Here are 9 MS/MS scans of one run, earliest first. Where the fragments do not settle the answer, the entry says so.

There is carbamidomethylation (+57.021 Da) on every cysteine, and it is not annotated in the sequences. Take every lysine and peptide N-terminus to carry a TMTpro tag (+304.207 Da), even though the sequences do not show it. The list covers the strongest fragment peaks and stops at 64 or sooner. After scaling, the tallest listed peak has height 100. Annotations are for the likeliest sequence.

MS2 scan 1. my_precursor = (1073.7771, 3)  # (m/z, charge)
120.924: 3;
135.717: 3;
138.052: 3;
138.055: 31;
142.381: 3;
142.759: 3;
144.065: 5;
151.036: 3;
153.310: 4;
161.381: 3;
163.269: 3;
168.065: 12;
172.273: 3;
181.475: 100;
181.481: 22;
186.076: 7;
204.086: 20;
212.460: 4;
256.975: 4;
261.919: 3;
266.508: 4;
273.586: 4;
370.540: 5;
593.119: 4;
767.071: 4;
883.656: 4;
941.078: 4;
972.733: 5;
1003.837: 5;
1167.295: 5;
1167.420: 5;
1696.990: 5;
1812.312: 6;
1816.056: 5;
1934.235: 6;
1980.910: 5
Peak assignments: nothing assigned
Best hit: none found
Observed mass: 3218.309 Da

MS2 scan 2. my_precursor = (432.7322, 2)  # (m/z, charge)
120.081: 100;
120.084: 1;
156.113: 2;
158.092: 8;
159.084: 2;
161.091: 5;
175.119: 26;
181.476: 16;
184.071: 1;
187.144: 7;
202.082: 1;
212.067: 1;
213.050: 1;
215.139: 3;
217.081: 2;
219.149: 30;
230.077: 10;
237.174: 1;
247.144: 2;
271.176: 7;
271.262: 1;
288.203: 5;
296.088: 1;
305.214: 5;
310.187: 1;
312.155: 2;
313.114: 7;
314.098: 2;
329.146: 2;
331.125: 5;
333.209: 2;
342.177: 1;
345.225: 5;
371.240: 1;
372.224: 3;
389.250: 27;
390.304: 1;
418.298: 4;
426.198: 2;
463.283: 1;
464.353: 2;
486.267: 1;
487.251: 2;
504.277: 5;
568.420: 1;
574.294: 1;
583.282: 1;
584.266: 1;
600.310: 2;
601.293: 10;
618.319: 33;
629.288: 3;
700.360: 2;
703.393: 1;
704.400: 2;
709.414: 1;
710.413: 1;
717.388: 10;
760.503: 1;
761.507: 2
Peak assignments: nothing assigned
Best hit: no peptide assigned
Observed mass: 863.450 Da

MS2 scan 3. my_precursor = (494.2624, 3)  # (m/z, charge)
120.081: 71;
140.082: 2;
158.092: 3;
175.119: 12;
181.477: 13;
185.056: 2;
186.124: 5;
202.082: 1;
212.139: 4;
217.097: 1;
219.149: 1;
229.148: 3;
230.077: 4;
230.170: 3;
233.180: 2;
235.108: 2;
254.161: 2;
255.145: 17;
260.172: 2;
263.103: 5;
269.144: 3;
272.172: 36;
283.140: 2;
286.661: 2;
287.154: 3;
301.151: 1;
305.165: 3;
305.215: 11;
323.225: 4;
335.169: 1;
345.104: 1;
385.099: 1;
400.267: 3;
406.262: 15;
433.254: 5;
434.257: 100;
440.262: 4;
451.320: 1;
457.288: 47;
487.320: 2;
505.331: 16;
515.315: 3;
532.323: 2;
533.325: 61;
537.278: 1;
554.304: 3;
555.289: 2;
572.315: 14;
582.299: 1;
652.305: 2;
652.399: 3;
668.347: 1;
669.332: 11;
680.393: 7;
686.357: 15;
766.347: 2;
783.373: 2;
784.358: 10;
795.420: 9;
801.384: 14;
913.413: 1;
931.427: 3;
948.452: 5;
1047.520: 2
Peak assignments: nothing assigned
Best hit: not identified
Observed mass: 1479.765 Da

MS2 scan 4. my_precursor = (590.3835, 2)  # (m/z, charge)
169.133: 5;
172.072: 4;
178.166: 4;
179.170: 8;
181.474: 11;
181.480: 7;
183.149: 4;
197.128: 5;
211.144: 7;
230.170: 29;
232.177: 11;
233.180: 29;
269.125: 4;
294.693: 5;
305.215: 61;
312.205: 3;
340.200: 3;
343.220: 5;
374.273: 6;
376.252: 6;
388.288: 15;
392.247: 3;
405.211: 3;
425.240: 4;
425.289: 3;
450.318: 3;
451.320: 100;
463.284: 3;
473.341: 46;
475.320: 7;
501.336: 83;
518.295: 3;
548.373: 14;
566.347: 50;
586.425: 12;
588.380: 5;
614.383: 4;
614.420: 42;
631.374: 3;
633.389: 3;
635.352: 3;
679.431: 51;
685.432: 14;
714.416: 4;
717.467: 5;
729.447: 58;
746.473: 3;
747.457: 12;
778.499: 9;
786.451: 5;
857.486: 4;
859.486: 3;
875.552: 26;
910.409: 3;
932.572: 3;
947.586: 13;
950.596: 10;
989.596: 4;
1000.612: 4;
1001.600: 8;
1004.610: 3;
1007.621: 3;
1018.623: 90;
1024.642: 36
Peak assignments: nothing assigned
Best hit: none found
Observed mass: 1178.752 Da

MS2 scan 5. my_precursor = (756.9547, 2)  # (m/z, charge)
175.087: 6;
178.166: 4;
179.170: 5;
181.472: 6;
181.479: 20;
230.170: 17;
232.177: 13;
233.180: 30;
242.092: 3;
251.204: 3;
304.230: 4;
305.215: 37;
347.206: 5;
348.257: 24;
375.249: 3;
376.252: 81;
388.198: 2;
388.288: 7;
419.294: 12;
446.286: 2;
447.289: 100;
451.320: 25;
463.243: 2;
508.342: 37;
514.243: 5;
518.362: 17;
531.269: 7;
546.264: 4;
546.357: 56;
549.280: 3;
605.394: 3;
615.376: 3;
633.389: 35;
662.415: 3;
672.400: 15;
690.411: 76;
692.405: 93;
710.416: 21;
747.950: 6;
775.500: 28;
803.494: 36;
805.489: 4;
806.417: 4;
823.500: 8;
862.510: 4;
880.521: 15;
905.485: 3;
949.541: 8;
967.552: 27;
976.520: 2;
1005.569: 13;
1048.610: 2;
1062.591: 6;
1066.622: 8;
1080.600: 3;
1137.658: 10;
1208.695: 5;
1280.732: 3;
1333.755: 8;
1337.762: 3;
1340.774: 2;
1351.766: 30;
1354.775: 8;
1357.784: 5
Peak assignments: nothing assigned
Best hit: unassigned
Observed mass: 1511.895 Da

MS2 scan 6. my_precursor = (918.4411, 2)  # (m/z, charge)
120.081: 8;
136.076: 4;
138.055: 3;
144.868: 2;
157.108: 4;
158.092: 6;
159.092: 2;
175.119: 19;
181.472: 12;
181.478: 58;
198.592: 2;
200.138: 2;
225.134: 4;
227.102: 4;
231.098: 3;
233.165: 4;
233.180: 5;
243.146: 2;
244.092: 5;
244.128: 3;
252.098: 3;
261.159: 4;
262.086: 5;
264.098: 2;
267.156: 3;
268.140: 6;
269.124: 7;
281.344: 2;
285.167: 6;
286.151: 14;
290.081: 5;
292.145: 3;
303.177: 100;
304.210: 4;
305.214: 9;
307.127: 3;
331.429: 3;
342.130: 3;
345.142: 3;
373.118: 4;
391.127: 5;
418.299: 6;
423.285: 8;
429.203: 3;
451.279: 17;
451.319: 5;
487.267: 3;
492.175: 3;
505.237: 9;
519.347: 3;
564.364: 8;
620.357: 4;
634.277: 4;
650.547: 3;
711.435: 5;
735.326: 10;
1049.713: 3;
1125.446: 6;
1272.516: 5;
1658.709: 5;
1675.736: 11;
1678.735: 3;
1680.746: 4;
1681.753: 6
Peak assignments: nothing assigned
Best hit: unidentified
Observed mass: 1834.868 Da
Several fragments fit a peptide of similar m/z: FLFTCETESDQR, charge 2, m/z 918.94; its peaks: y(1) 175.119, y(2) 303.177, y(4) 505.237, y(5) 634.277, y(6) 735.326, y(9) 1125.446, y(10) 1272.516

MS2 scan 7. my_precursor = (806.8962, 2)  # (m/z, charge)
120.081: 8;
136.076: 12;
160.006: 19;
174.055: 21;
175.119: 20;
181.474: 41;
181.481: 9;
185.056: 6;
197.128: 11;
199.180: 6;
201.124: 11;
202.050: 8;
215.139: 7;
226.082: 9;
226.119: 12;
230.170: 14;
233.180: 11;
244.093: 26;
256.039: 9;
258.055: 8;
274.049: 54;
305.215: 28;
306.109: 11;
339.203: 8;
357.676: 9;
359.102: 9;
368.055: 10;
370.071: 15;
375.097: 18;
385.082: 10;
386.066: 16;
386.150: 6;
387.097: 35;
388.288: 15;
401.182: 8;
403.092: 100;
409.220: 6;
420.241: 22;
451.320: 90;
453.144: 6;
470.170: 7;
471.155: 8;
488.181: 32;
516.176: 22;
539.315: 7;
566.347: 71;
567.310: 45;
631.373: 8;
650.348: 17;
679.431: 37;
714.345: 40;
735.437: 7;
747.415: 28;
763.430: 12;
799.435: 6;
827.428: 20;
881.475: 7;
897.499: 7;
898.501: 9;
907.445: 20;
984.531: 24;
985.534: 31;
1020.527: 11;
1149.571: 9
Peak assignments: nothing assigned
Best hit: no confident match
Observed mass: 1611.778 Da

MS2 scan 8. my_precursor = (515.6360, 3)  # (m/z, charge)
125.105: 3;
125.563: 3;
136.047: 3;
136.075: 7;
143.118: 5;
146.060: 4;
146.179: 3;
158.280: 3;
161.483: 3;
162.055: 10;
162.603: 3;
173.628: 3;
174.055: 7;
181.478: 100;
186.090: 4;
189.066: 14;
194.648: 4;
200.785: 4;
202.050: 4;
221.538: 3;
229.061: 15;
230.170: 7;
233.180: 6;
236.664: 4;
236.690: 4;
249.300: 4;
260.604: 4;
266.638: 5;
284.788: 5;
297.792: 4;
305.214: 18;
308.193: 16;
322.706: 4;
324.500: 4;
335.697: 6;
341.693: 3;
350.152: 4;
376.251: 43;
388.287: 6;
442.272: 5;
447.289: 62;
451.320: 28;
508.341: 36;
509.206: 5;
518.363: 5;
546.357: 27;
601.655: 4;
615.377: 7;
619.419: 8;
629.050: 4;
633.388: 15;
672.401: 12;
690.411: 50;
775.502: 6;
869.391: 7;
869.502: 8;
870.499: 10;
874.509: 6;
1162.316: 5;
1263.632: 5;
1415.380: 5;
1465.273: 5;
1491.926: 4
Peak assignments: nothing assigned
Best hit: unknown
Observed mass: 1543.886 Da

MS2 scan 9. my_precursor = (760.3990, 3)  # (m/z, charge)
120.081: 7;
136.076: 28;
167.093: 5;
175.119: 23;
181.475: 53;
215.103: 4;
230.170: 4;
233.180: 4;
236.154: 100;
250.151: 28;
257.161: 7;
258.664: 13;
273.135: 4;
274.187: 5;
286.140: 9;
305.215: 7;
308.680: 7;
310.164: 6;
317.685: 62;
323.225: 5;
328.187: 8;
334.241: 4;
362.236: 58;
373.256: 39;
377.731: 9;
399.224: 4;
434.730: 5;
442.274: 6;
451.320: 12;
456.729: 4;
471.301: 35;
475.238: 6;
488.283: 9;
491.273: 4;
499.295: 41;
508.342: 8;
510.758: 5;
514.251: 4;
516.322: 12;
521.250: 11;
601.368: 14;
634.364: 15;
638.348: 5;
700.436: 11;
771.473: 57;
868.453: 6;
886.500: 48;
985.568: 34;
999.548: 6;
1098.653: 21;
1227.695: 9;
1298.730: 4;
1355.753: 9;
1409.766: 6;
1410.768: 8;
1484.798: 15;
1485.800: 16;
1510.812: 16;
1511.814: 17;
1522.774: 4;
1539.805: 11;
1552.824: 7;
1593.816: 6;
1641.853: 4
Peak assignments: nothing assigned
Best hit: no peptide assigned
Observed mass: 2278.175 Da

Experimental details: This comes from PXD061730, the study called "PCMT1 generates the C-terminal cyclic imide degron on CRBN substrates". Species listed for the study: Homo sapiens and Mus musculus. The study tests whether the enzyme PCMT1 forms the C-terminal cyclic imide degron recognised by cereblon (CRBN), and how PCMT1 and CRBN regulate substrates such as GLUL and PPA1. The deposited runs are high-pH fractions of one TMT-multiplexed proteome of hippocampus from wild-type and Crbn knockout mice, with 4 mice per genotype. Urea lysis, reduction and alkylation, methanol-chloroform precipitation, Lys-C/trypsin digestion, TMTpro 16-plex labelling, high-pH reverse-phase fractionation into 20 pooled fractions, LC-MS/MS on an Orbitrap Eclipse. The sample: run type: fraction series; material: hippocampus; tmt channels: wild type and Crbn knockout mice (4 each); fraction: 10. Proteolysis was carried out with trypsin. The mass spectrometer used was Orbitrap Eclipse, with HCD as the fragmentation method.